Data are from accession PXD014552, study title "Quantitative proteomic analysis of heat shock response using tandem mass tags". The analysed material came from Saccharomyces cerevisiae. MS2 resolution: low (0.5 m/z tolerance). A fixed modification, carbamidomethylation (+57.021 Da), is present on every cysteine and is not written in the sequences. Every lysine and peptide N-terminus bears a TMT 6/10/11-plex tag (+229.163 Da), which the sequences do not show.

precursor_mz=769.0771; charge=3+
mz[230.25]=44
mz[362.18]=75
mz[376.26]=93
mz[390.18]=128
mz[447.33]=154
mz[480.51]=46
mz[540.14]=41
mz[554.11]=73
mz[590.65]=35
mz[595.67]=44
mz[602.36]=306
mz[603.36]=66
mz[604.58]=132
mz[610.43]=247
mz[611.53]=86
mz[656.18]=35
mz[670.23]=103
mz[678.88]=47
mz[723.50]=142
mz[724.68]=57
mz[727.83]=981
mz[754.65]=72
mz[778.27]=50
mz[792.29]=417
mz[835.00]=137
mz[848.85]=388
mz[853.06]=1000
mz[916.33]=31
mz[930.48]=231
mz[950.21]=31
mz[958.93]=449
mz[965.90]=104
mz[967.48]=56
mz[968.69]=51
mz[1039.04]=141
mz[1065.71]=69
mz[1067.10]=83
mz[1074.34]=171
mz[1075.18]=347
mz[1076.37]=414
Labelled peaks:
| m/z | ion |
|---|---|
| 376.26 | y1 |
| 447.33 | y2 |
| 610.43 | y3 |
| 723.50 | y4 |
| 967.48 | y6 |
| 958.93 | y12^2 |
| 390.18 | b1 |
| 602.36 | b3 |
| 480.51 | b4^2 |
| 604.58 | b6^2 |
| 670.23 | b7^2 |
| 727.83 | b8^2 |
| 792.29 | b9^2 |
| 848.85 | b10^2 |
| 965.90 | b12^2 |
| 603.36 | b3 isotope |
| 611.53 | y3 isotope |
| 724.68 | y4 isotope |
Top candidate: CPDKFTMDELYAK [99%]
Mods: only the fixed ones | Molecular formula: C95[13C]12H168N19[15N]3O29S2 | Calculated mass: 2304.2103 Da | Precursor mass error: -0.3 ppm